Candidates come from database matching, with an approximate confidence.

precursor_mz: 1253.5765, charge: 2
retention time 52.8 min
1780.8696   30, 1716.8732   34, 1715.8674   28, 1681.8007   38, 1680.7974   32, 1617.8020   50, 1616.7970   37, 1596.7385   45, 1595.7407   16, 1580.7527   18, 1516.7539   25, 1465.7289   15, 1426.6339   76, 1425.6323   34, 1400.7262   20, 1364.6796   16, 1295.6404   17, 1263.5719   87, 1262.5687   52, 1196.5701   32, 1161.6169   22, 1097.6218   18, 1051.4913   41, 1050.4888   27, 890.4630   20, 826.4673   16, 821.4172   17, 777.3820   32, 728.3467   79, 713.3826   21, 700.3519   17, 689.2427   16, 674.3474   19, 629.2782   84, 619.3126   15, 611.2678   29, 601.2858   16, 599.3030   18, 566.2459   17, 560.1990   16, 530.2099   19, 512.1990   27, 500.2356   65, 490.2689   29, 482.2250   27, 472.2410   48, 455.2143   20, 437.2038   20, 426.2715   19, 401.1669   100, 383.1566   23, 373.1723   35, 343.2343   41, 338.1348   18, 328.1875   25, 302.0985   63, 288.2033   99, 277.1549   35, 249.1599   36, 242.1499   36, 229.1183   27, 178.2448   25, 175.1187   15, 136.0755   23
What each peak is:
m/z 175.1187: y1
m/z 288.2033: y2
m/z 1050.4888: y8
m/z 1262.5687: y10
m/z 1425.6323: y11
m/z 1595.7407: y13
m/z 277.1549: b2
m/z 249.1599: a2
m/z 136.0755: Imm-Y
Call: YILEDNYGIYPDSYYFSDIR
P(correct): 90%
PTMs: none
Theoretical neutral mass: 2505.1376 Da
Precursor mass error: +0.3 ppm
Explained intensity: 16%
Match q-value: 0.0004
Stretches of unproven order: Y1-I2, L3-Y7, G8-I9, P11-D12, S13-D18

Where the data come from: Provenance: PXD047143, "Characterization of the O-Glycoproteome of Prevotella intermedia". The sample analysed here came from Prevotella intermedia ATCC 25611 = DSM 20706. Conditions of this sample: strain: ATCC 25611. Protease: trypsin. Data were collected with HCD fragmentation on Orbitrap Fusion Lumos.